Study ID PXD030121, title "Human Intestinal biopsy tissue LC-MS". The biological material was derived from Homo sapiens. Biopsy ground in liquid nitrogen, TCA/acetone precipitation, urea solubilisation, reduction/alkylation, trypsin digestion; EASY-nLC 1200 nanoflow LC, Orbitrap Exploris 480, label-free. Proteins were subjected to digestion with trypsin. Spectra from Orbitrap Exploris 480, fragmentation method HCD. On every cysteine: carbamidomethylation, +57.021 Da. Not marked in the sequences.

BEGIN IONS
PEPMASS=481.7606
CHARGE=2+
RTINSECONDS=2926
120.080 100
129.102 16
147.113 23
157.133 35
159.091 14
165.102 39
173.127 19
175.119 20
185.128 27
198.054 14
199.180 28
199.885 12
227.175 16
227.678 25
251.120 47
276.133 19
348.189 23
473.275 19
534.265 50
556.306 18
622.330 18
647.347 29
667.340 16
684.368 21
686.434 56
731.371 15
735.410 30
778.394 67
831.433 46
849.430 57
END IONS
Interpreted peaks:
- 147.113: y1
- 348.189: y4
- 534.265: y5
- 647.347: y6
- 778.394: y7
- 849.430: y8
- 185.128: b2
- 129.102: y1-H2O
- 831.433: y8-H2O
- 157.133: a2
- 159.091: W immonium
Possible peptides:
  IAMLWGSGK, 99%
PTMs: none | Elemental formula: C44H71N11O11S | Theoretical neutral mass: 961.5055 Da | Error: +1.2 ppm | Cleavages seen: 6 of 8 | Neutral mass: 961.507 Da | Residues whose order the peaks leave open: G6-G8